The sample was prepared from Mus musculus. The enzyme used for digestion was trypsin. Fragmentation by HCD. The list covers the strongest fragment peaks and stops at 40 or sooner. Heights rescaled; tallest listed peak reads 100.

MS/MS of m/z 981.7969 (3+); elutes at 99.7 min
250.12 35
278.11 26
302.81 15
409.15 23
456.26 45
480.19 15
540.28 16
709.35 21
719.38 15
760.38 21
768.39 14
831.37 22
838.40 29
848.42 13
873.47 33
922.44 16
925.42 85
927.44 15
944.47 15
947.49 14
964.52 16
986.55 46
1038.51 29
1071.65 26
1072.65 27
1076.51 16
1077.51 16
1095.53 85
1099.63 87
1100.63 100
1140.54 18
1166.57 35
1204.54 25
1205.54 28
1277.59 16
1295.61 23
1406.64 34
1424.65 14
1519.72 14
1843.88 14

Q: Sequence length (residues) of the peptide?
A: 25 residues in total.

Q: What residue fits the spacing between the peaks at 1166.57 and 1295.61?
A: The residue matching the gap of 129.04 is glutamate (E), residue mass 129.04.

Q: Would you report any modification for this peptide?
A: No modification to report.

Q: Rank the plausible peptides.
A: NYMAVLFTHAEELEEAGLSEEEYLR
Est. probability: 0.99

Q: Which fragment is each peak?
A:
250.12: a2+
278.11: b2+
409.15: b3+
480.19: b4+
709.35: y5+
838.40: y6+
922.44: b8-H2O+
925.42: y7+
1038.51: y8+
1077.51: b9+
1095.53: y9+
1166.57: y10+
1277.59: b11+
1295.61: y11+
1406.64: b12+
1424.65: y12+
1519.72: b13+

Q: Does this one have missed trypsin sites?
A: Missed cleavages: none.